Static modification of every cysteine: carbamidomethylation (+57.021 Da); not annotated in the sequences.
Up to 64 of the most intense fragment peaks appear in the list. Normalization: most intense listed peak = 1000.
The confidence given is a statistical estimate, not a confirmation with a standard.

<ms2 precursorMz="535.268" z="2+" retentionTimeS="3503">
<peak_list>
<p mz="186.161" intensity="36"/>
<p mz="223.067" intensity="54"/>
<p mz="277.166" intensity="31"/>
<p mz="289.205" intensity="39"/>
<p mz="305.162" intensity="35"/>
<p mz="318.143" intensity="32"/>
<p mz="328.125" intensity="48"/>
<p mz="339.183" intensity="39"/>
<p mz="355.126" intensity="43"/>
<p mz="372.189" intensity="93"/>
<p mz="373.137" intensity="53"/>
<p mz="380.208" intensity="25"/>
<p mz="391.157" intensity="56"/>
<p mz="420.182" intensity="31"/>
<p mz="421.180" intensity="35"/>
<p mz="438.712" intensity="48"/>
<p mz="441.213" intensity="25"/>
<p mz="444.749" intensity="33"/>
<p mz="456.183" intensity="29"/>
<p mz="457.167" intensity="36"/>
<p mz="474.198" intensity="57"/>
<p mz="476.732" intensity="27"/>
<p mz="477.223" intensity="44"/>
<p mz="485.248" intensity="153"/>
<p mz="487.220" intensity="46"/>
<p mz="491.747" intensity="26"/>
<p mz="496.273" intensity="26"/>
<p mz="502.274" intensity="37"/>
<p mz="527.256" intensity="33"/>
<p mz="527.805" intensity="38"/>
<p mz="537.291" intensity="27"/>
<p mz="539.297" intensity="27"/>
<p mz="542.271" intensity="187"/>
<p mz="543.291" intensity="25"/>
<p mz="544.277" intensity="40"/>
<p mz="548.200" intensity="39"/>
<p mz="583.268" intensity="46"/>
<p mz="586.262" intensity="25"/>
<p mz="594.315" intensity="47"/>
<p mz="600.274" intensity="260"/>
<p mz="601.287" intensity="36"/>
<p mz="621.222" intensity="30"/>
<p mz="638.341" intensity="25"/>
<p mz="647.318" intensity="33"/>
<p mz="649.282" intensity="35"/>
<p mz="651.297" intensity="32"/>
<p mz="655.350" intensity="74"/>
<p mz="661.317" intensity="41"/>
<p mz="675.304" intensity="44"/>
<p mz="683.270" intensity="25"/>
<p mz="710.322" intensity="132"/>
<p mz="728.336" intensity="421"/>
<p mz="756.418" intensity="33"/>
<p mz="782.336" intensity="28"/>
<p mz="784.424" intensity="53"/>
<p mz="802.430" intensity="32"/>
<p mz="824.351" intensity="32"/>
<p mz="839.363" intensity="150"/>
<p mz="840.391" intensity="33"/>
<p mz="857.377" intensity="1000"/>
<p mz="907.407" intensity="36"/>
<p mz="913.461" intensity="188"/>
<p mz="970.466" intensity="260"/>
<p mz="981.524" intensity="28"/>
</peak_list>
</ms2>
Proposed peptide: VLEQDFYR
Conf.: 99%
Mods: none | Formula: C49H72N12O15 | Protein: Starch-binding associating with outer membrane (SAMN05444388_101373, A0A1M5GES7) | Organism: Flavobacterium johnsoniae | Neutral mass: 1068.521 Da | Cleavage: one end was not made by the enzyme | Order taken from the database: F6-R8
Peak labels: 355.126 = int(EQD-H2O), 373.137 = int(EQD), 391.157 = int(QDF), 420.182 = y6-H2O(2+), 476.732 = y7-H2O(2+), 477.223 = y7-NH3(2+), 485.248 = y3, 600.274 = y4, 710.322 = y5-H2O, 728.336 = y5, 839.363 = y6-H2O, 857.377 = y6, 970.466 = y7

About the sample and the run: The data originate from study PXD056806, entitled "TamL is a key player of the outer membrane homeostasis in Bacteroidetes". The sample was sourced from Flavobacterium johnsoniae. Conditions of this sample: medium: CYE medium. Digest: trypsin. Mass spectrometer used: timsTOF Pro.